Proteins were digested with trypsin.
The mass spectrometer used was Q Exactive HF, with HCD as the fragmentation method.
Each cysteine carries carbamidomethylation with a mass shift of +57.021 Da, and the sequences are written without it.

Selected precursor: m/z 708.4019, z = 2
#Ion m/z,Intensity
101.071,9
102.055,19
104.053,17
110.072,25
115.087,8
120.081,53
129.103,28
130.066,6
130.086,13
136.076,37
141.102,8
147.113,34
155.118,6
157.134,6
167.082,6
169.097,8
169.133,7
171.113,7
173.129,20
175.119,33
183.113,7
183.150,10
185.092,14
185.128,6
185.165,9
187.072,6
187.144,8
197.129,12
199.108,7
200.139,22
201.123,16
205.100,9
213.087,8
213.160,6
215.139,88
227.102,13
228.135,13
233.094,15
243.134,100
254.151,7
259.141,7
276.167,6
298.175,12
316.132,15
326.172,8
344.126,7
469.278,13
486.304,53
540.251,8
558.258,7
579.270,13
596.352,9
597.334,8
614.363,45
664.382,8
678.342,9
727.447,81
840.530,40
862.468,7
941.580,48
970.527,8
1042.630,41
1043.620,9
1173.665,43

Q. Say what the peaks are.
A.
ion	m/z
y1 +R	175.119
y2 +T	276.167
y4 +PI	486.304
y5 +Q	614.363
y6 +I	727.447
y7 +L	840.530
y8 +T	941.580
y9 +T	1042.630
y10 +M	1173.665
b2 +LE	243.134
y2-NH3	259.141
y4-NH3	469.278
y5-H2O	596.352
y5-NH3	597.334
b5-H2O	558.258
a2	215.139
internal MT-CO	205.100
internal MT	233.094
imm(Q)	101.071
imm(E)	102.055
imm(M)	104.053

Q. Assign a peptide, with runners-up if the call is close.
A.
1. LEMTTLIQPITR, 0.99

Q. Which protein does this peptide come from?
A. U5 small nuclear ribonucleoprotein 200 kDa helicase (snrp-200, Q9U2G0, Caenorhabditis elegans), residues 1177 to 1188.